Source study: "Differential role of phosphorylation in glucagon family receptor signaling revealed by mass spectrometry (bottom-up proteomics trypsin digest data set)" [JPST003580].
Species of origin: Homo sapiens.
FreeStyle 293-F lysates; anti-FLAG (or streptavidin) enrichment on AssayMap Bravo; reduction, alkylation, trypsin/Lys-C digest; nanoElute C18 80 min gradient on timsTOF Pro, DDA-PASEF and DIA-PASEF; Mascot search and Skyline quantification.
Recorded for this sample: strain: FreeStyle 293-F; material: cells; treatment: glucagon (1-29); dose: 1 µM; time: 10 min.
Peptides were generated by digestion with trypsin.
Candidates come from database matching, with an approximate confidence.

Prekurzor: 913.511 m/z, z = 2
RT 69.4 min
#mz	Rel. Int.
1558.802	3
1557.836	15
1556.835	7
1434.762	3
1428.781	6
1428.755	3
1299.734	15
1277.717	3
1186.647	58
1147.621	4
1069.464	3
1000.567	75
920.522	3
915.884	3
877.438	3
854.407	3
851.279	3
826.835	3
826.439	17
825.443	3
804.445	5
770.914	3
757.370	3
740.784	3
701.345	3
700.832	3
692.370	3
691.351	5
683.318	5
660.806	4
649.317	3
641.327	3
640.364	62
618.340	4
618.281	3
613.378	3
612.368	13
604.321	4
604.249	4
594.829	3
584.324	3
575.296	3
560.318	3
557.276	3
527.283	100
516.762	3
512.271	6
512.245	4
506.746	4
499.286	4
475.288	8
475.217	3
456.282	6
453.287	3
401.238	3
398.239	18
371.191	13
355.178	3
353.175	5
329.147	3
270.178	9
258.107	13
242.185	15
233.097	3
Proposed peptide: (cam)-VIQEIWPVLSETLNK, probability 0.75
Ion assignments:
| m/z | ion |
|---|---|
| 475.288 | y4 |
| 604.321 | y5 |
| 691.351 | y6 |
| 804.445 | y7 |
| 1000.567 | y9 |
| 1186.647 | y10 |
| 1299.734 | y11 |
| 1428.781 | y12 |
| 1556.835 | y13 |
| 270.178 | b2 |
| 398.239 | b3 |
| 527.283 | b4 |
| 640.364 | b5 |
| 826.439 | b6 |
| 1434.762 | b12-H2O |
| 242.185 | a2 |
| 499.286 | a4 |
| 612.368 | a5 |
| 258.107 | internal QE |
| 371.191 | internal IQE |